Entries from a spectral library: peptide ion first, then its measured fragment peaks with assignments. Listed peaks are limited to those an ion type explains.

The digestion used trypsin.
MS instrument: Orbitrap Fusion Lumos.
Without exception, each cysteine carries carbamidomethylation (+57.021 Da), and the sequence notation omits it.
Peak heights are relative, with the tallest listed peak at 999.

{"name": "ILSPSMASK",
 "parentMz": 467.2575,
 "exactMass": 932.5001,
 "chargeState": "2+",
 "peaks": [[129.10, 46, "y1-H2O"], [130.09, 24, "y1-NH3"], [147.11, 45, "y1"], [157.10, 55, "SP-CO internal"], [167.08, 27, "SP-H2O internal"], [173.13, 22, "LS-CO internal"], [185.09, 85, "SP internal"], [199.18, 740, "a2"], [201.12, 43, "LS internal"], [216.13, 30, "y2-H2O"], [219.08, 22, "SM internal"], [227.17, 282, "b2"], [234.14, 111, "y2"], [290.12, 26, "SMA internal"], [298.12, 33, "PSM-H2O internal"], [305.18, 165, "y3"], [314.21, 49, "b3"], [316.13, 50, "PSM internal"], [354.17, 22, "y7++"], [387.17, 50, "PSMA internal"], [401.71, 26, "y8-H2O++"], [403.16, 55, "SPSM internal"], [436.22, 138, "y4"], [474.20, 120, "PSMAS internal"], [505.25, 26, "y5-H2O"], [523.25, 164, "y5"], [602.29, 26, "y6-H2O"], [620.31, 601, "y6"], [689.33, 200, "y7-H2O"], [707.34, 999, "y7"], [802.41, 52, "y8-H2O"], [820.42, 234, "y8"]]}
ID confidence: 0.99

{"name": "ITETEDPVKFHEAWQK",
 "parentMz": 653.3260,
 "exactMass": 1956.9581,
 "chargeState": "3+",
 "peaks": [[102.05, 48, "immonium E"], [110.07, 51, "immonium H"], [129.10, 187, "y1-H2O"], [130.09, 44, "y1-NH3"], [147.11, 105, "y1"], [159.09, 55, "immonium W"], [185.09, 53, "DP-CO internal"], [187.14, 336, "a2"], [197.13, 174, "b2-H2O"], [203.10, 154, "TE-CO internal"], [213.09, 93, "DP internal"], [215.14, 168, "b2"], [231.10, 188, "TE internal"], [257.16, 80, "y2-H2O"], [258.14, 165, "y2-NH3"], [275.17, 85, "y2"], [325.22, 50, "PVK internal"], [326.17, 57, "b3-H2O"], [332.15, 39, "TET internal"], [346.12, 88, "TED internal"], [461.25, 122, "y3"], [532.28, 130, "y4"], [661.33, 133, "y5"], [798.39, 128, "y6"], [945.45, 246, "y7"], [995.51, 85, "b9-H2O"], [1073.55, 313, "y8"], [1172.62, 41, "y9"], [1269.67, 999, "y10"], [1367.67, 44, "y11-NH3"], [1384.69, 238, "y11"], [1495.72, 52, "y12-H2O"], [1513.74, 127, "y12"], [1614.79, 441, "y13"], [1725.81, 230, "y14-H2O"], [1743.83, 439, "y14"], [1826.87, 121, "y15-H2O"], [1844.88, 718, "y15"]]}
ID confidence: 0.99

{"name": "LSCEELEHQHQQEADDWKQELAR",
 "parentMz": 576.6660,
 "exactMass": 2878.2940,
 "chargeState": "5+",
 "peaks": [[110.07, 97, "immonium H"], [159.09, 272, "immonium W"], [173.13, 170, "a2"], [175.12, 118, "y1"], [201.12, 102, "b2"], [246.16, 71, "y2"], [248.07, 159, "SC internal"], [262.09, 62, "CE-CO internal"], [290.08, 84, "CE internal"], [359.24, 167, "y3"], [419.12, 65, "CEE internal"], [488.28, 299, "y4"], [523.28, 69, "y8++"], [599.31, 124, "y5-NH3"], [616.34, 999, "y5"], [744.44, 421, "y6"], [800.38, 67, "y13-NH3++"], [840.39, 118, "y20+++"], [913.49, 90, "y7-NH3"], [930.51, 522, "y7"], [1231.60, 89, "y10"], [1471.68, 113, "y12-NH3"], [1753.82, 183, "y14"], [1863.86, 61, "y15-H2O"], [2018.94, 282, "y16"], [2129.96, 142, "y17-H2O"], [2261.07, 203, "y18"], [2372.09, 217, "y19-H2O"], [2390.11, 244, "y19"], [2501.14, 149, "y20-H2O"], [2519.14, 194, "y20"], [2766.22, 66, "y22"]]}
ID confidence: 0.99

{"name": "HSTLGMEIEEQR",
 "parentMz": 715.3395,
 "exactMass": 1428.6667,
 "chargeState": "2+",
 "peaks": [[110.07, 999, "immonium H"], [158.09, 22, "y1-NH3"], [175.12, 135, "y1"], [197.10, 115, "a2"], [207.09, 233, "b2-H2O"], [225.10, 649, "b2"], [243.13, 54, "EI internal"], [286.15, 42, "y2-NH3"], [303.18, 232, "y2"], [308.14, 119, "b3-H2O"], [318.11, 20, "GME internal"], [326.14, 77, "b3"], [411.23, 38, "a4"], [421.22, 64, "b4-H2O"], [431.19, 21, "LGME internal"], [432.22, 98, "y3"], [439.23, 39, "b4"], [496.25, 33, "b5"], [561.26, 55, "y4"], [619.27, 19, "b11-H2O++"], [674.34, 151, "y5"], [738.32, 22, "b7-H2O"], [756.34, 63, "b7"], [803.38, 153, "y6"], [934.42, 151, "y7"], [974.43, 18, "y8-NH3"], [991.45, 670, "y8"], [998.45, 23, "b9"], [1104.54, 398, "y9"], [1187.58, 205, "y10-H2O"], [1205.58, 773, "y10"], [1274.59, 102, "y11-H2O"], [1292.61, 803, "y11"], [1429.66, 664, "precursor"]]}
ID confidence: 0.99

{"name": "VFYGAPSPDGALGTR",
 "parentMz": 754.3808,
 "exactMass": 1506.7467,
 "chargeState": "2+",
 "peaks": [[120.08, 92, "immonium F"], [136.08, 71, "immonium Y"], [157.10, 20, "PS-CO internal"], [175.12, 21, "y1"], [185.09, 34, "PS internal"], [219.15, 154, "a2"], [221.09, 79, "YG internal"], [247.14, 120, "b2"], [283.14, 37, "FY-CO internal"], [292.13, 83, "YGA internal"], [311.14, 28, "FY internal"], [333.19, 19, "y3"], [368.16, 108, "FYG internal"], [439.19, 55, "FYGA internal"], [446.27, 16, "y4"], [467.23, 18, "b4"], [521.27, 12, "y11++"], [574.33, 226, "y6"], [689.35, 21, "y7"], [786.41, 230, "y8"], [873.44, 88, "y9"], [952.48, 23, "y10-H2O"], [953.47, 35, "y10-NH3"], [970.49, 999, "y10"], [1041.53, 63, "y11"], [1098.55, 212, "y12"], [1261.61, 116, "y13"]]}
ID confidence: 0.99

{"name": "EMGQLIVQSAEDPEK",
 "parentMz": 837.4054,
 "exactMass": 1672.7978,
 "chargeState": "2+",
 "peaks": [[101.07, 53, "immonium Q"], [129.10, 35, "y1-H2O"], [147.11, 82, "y1"], [186.09, 432, "GQ internal"], [199.18, 41, "LI-CO internal"], [227.10, 127, "PE internal"], [227.17, 51, "LI internal"], [228.13, 69, "VQ internal"], [233.10, 202, "a2"], [242.15, 36, "QL internal"], [243.08, 165, "b2-H2O"], [258.14, 40, "y2-H2O"], [261.09, 92, "b2"], [276.15, 54, "y2"], [299.17, 152, "GQL internal"], [300.10, 57, "b3-H2O"], [317.13, 404, "MGQ internal"], [341.22, 40, "IVQ internal"], [355.20, 57, "y3-H2O"], [373.21, 999, "y3"], [403.15, 53, "SAED internal"], [412.25, 33, "GQLI internal"], [428.16, 462, "b4-H2O"], [430.21, 49, "MGQL internal"], [446.17, 131, "b4"], [488.23, 253, "y4"], [541.24, 303, "b5-H2O"], [559.25, 132, "b5"], [599.27, 37, "y5-H2O"], [617.28, 119, "y5"], [654.33, 33, "b6-H2O"], [672.33, 30, "b6"], [688.31, 146, "y6"], [775.34, 430, "y7"], [885.39, 83, "y8-H2O"], [886.38, 253, "y8-NH3"], [903.40, 233, "y8"], [984.46, 33, "y9-H2O"], [1002.47, 892, "y9"], [1098.52, 31, "y10-NH3"], [1115.55, 529, "y10"], [1228.64, 275, "y11"], [1413.72, 78, "y13"]]}
ID confidence: 0.99